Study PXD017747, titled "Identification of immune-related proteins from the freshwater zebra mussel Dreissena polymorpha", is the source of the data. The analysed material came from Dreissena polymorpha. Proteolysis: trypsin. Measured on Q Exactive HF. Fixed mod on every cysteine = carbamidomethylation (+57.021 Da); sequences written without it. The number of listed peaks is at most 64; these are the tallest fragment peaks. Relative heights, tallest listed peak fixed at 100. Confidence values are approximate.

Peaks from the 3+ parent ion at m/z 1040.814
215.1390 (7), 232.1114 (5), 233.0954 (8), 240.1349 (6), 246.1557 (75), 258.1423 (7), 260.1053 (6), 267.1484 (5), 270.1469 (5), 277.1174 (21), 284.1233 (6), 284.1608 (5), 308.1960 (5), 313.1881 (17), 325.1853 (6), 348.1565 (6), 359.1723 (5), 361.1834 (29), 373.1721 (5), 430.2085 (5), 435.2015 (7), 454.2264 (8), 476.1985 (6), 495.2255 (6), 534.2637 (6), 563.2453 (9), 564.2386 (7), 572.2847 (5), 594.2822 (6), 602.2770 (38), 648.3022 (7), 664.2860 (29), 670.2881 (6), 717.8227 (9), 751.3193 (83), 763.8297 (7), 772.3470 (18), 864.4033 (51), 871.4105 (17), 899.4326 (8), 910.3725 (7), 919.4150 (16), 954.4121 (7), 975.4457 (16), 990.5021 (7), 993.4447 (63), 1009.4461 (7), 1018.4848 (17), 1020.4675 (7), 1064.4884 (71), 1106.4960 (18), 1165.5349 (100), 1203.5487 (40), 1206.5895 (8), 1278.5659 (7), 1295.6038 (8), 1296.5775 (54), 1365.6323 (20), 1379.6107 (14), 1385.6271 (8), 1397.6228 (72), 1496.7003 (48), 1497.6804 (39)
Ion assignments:
ion	m/z
y(2)+	246.1557
y(3)+	361.1834
y(5)+	563.2453
y(6)+	664.2860
y(7)+	751.3193
y(8)+	864.4033
y(9)+	993.4447
y(10)+	1064.4884
y(12)+	1296.5775
y(13)+	1397.6228
y(14)+	1496.7003
b(3)+	284.1608
b(5)+	572.2847
b(8)+	871.4105
b(9)+	1018.4848
b(10)+	1165.5349
b(12)+	1365.6323
y(9)-H2O+	975.4457
y(12)-H2O+	1278.5659
y(13)-H2O+	1379.6107
b(18)-NH3++	1020.4675
internal CV-CO	232.1114
internal TM	233.0954
internal CV	260.1053
internal FE	277.1174
internal PSK	313.1881
internal FEA	348.1565
internal CVV	359.1723
internal ACVV	430.2085
internal AFFE	495.2255
Best match: VPSKCPMAFFEACVVTMTAELSTSDDAR
Est. probability: 0.99
Modifications: only the fixed ones; Formula: C132H210N34O45S4; Share of listed intensity explained: 72%; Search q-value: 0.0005; Measured neutral mass: 3119.420 Da; Order not fixed by the main ion series: V1-S3, K4-C5, P6-A8, E11-A12, C13-V14, M17-T18, S24-D25, A27-R28